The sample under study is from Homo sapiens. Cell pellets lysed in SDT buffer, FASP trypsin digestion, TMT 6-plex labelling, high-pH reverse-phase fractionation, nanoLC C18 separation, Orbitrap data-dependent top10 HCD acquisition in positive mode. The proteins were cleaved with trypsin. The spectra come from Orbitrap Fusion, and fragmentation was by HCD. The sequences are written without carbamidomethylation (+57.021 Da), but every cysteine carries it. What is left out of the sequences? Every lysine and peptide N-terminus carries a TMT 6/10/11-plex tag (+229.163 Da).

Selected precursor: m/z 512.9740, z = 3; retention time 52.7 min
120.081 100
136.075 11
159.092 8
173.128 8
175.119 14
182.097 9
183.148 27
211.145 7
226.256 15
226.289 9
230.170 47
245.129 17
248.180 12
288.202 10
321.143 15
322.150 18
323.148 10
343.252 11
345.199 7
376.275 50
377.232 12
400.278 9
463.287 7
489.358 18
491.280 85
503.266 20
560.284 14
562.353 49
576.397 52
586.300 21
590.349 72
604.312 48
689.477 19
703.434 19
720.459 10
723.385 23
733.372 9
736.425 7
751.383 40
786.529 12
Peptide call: DGTTFPLSLK (near certain)
Formula: C65[13C]8H119N13[15N]2O20
Theoretical neutral mass: 1535.8965 Da
Precursor mass error: +2.4 ppm
Share of listed intensity explained: 54%
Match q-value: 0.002
Measured neutral mass: 1535.900 Da
Annotated peaks:
| m/z | ion |
|---|---|
| 120.081 | imm(F) |
| 183.148 | internal PL-CO |
| 211.145 | internal PL |
| 230.170 | intact tag |
| 245.129 | internal FP |
| 345.199 | b1 |
| 376.275 | y1 |
| 489.358 | y2 |
| 503.266 | b3 |
| 576.397 | y3 |
| 586.300 | b4-H2O |
| 604.312 | b4 |
| 689.477 | y4 |
| 723.385 | a5 |
| 733.372 | b5-H2O |
| 751.383 | b5 |
| 786.529 | y5 |